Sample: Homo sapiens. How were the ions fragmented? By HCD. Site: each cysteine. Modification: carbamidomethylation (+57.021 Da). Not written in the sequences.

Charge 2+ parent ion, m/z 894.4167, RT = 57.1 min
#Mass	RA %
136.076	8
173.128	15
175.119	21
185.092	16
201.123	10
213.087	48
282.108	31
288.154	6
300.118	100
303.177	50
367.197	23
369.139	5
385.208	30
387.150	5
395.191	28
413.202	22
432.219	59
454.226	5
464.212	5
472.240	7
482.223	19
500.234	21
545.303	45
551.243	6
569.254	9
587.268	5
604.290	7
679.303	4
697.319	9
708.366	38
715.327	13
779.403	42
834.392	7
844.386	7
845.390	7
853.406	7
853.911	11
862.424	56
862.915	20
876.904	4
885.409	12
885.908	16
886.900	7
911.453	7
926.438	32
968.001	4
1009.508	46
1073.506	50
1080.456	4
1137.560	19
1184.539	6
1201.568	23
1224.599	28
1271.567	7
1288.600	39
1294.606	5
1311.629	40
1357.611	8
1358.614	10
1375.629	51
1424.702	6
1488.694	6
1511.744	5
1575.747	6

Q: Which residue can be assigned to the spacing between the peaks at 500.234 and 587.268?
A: The spacing comes out at 87.034. That corresponds to serine (S), residue mass 87.032.

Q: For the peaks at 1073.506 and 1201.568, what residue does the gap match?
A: gap=128.062; residue=glutamine (Q); residue mass=128.059

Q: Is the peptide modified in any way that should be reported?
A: Yes. On the peptide: oxidation on M9.

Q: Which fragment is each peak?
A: 136.08 = Y immonium; 173.13 = internal SL-28; 175.12 = y1; 185.09 = a2; 201.12 = internal SL; 213.09 = b2; 282.11 = b3-18; 288.15 = internal SLS; 300.12 = b3; 303.18 = y2; 385.21 = a4; 395.19 = b4-18; 413.20 = b4; 432.22 = y3; 472.24 = a5; 482.22 = b5-18; 500.23 = b5; 545.30 = y4; 569.25 = b6-18; 587.27 = b6; 697.32 = b7-18; 708.37 = y5; 715.33 = b7; 779.40 = y6; 844.39 = b8-18; 845.39 = b8-18 M+1; 885.41 = prec-18(2+); 885.91 = prec-17(2+); 926.44 = y7; 1009.51 = y8-64; 1073.51 = y8; 1080.46 = b10; 1137.56 = y9-64; 1184.54 = y9-17; 1201.57 = y9; 1224.60 = y10-64; 1271.57 = y10-17; 1288.60 = y10; 1311.63 = y11-64; 1357.61 = y11-18; 1358.61 = y11-17; 1375.63 = y11; 1511.74 = y13-64; 1575.75 = y13

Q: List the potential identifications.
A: PDSLSSQFM[Oxidation]AYIEQR - 0.99

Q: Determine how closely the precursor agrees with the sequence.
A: Expected m/z 894.4171; deviation -0.4 ppm.

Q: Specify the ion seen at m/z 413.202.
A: Peak at m/z 413.202, assigned b4: the first 4 residues (PDSL), charge 1+.